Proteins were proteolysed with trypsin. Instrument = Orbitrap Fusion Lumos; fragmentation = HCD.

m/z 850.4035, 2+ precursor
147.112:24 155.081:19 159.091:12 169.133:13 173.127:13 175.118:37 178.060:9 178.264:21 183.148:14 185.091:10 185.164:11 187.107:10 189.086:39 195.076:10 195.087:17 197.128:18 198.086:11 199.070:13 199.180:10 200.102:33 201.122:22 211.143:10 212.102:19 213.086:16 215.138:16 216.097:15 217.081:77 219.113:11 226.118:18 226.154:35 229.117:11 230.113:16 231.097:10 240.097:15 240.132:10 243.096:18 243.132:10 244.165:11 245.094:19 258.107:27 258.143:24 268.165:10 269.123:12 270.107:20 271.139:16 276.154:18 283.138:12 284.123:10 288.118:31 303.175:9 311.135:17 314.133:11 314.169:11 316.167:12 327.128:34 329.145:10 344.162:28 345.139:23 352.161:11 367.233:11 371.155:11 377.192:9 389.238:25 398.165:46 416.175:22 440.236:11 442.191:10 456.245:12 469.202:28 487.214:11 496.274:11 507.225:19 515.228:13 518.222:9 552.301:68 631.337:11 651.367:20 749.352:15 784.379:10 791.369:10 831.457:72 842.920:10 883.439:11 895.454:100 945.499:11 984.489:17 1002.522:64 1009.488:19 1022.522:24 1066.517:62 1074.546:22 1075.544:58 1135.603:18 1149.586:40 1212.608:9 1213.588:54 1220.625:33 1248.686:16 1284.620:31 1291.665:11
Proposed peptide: SEAGAAFGNPM(+15.99)VYLEK
Assignment confidence: 0.99
Calculated monoisotopic mass: 1698.7923 Da | Intensity explained: 57% | Measured neutral mass: 1698.792 Da | Order not fixed by the main ion series: S1-E2, P10-M11
Annotation: y1 (147.112), a2 (189.086), b2-18 (199.070), internal AGA (200.102), b2 (217.081), internal EAG-18 (240.097), internal EAG (258.107), y2-18 (258.143), internal GNP (269.123), b3-18 (270.107), internal AGAA (271.139), y2 (276.154), b3 (288.118), b4-18 (327.128), internal EAGA (329.145), internal PM(+15.99)V (344.162), b4 (345.139), y3 (389.238), b5-18 (398.165), b5 (416.175), b6-18 (469.202), b6 (487.214), internal PM(+15.99)VY (507.225), y4 (552.301), y5 (651.367), internal PM(+15.99)VYLE (749.352), y7-64 (831.457), y7 (895.454), y8-64 (945.499), y9-64 (1002.522), y8 (1009.488), y9 (1066.517), y10-64 (1149.586), y10 (1213.588), y11-64 (1220.625), y11 (1284.620), y12-64 (1291.665)